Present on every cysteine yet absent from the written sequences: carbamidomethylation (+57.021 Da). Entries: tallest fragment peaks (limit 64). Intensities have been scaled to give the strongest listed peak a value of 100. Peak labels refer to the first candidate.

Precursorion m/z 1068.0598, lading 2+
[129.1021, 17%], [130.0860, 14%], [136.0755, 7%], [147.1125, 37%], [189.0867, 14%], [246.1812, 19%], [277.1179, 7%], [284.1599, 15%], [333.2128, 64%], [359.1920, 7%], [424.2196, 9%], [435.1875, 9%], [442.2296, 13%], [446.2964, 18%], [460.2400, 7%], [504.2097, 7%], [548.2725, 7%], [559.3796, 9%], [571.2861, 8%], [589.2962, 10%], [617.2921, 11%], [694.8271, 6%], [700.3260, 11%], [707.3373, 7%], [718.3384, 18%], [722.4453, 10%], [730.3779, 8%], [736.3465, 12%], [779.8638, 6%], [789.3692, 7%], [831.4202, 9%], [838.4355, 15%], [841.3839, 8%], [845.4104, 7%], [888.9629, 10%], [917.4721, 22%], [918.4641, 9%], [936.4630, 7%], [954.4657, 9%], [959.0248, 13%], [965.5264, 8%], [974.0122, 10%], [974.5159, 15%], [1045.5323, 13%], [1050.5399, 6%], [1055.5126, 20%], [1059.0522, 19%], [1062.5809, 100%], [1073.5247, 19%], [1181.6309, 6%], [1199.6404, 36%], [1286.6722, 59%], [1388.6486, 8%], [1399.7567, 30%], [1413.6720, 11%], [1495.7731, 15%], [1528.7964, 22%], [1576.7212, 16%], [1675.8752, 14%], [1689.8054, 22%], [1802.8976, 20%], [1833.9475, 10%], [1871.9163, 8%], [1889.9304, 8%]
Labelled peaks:
  129.1021 y1-H2O+
  130.0860 y1-NH3+
  136.0755 immonium Y
  147.1125 y1+
  189.0867 b2+
  246.1812 y2+
  277.1179 internal FE
  284.1599 b3-H2O+
  333.2128 y3+
  359.1920 b4+
  435.1875 internal GTFE
  442.2296 b5-H2O+
  446.2964 y4+
  460.2400 b5+
  504.2097 internal PNEY
  559.3796 y5+
  589.2962 b6-H2O+
  617.2921 internal PNEYL
  707.3373 b13++
  718.3384 b7-H2O+
  722.4453 y6+
  730.3779 internal PNEYLI
  736.3465 b7+
  779.8638 b14-H2O++
  831.4202 b8-H2O+
  838.4355 y14++
  845.4104 b15++
  888.9629 y15++
  917.4721 y16++
  918.4641 b9-H2O+
  936.4630 b9+
  965.5264 y8+
  974.0122 y17++
  974.5159 y17++ iso1
  1045.5323 a10+
  1055.5126 b10-H2O+
  1059.0522 parent-H2O++
  1062.5809 y9+
  1073.5247 b10+
  1181.6309 y10-H2O+
  1199.6404 y10+
  1286.6722 y11+
  1399.7567 y12+
  1413.6720 b13+
  1528.7964 y13+
  1576.7212 b14+
  1675.8752 y14+
  1689.8054 b15+
  1802.8976 b16+
  1833.9475 y16+
  1871.9163 b17-H2O+
  1889.9304 b17+
Ranked matches:
1) STIGTFEISHPNEYLISVK, secure
Mods: none | Molecular formula: C97H151N23O31 | Monoisotopic mass: 2134.0946 Da | Cleavages seen: 16 of 18 | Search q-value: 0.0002 | Stretches of unproven order: S1-T2, N12-E13

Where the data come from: Protein digestion was performed with trypsin. The instrument in this experiment was Orbitrap Exploris 480; ions were fragmented by HCD.